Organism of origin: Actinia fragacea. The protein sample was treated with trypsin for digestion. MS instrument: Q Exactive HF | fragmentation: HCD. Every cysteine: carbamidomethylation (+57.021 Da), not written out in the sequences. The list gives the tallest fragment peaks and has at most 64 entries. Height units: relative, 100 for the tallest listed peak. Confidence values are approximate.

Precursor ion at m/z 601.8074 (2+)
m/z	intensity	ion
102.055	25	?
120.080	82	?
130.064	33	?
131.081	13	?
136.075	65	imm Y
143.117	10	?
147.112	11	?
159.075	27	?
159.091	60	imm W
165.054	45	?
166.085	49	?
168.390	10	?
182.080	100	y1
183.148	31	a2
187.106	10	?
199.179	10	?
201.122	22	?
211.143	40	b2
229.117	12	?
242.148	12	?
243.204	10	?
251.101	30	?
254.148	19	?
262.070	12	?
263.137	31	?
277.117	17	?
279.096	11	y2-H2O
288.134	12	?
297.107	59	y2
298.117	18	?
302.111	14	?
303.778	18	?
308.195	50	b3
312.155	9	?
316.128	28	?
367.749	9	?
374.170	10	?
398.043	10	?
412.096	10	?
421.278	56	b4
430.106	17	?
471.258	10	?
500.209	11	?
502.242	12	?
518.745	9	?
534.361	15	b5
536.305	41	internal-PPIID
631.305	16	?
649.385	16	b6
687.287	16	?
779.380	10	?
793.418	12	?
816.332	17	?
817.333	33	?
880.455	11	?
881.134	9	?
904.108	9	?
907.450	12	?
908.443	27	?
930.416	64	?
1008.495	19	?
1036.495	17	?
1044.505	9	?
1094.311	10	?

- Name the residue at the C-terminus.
  Y (tyrosine).

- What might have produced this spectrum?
  1. LPPIIDWADY (99%)